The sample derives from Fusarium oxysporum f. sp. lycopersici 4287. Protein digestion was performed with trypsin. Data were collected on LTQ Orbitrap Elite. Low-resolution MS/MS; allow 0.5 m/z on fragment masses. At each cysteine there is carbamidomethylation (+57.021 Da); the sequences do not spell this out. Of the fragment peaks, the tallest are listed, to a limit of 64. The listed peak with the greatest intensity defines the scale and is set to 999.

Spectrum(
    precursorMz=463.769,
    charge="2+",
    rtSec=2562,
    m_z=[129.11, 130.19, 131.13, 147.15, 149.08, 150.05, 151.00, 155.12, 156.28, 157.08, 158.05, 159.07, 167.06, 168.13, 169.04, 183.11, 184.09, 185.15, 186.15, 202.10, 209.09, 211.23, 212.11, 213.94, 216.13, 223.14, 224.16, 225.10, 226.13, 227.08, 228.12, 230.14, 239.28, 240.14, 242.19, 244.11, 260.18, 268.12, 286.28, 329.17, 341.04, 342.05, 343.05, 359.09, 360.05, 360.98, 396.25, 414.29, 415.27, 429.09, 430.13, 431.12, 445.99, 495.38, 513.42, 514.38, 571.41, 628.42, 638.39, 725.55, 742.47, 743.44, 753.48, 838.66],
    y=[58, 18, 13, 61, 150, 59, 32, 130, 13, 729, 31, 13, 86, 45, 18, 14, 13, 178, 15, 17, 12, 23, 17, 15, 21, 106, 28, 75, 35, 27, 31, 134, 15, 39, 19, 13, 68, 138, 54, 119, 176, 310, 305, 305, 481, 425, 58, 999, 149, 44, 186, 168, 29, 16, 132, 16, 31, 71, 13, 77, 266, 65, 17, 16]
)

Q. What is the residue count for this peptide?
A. The peptide has 9 residues.

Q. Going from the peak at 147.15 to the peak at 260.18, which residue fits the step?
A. The separation is 113.03, consistent with leucine or isoleucine (L/I) at residue mass 113.08.

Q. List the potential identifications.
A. {"ALNDVPGLK": "firm"}

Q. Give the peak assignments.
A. {"y(4)": 414.29, "a(2)": 157.08, "y(7)": 742.47, "b(2)": 185.15, "y(4) isotope": 415.27, "y(5)": 513.42, "b(2)-H2O": 167.06, "y(6)": 628.42, "y(2)": 260.18, "y(7) isotope": 743.44, "y(1)": 147.15, "y(1)-H2O": 129.11, "b(4)-H2O": 396.25, "y(5) isotope": 514.38}

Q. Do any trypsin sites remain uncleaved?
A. Missed sites: 0.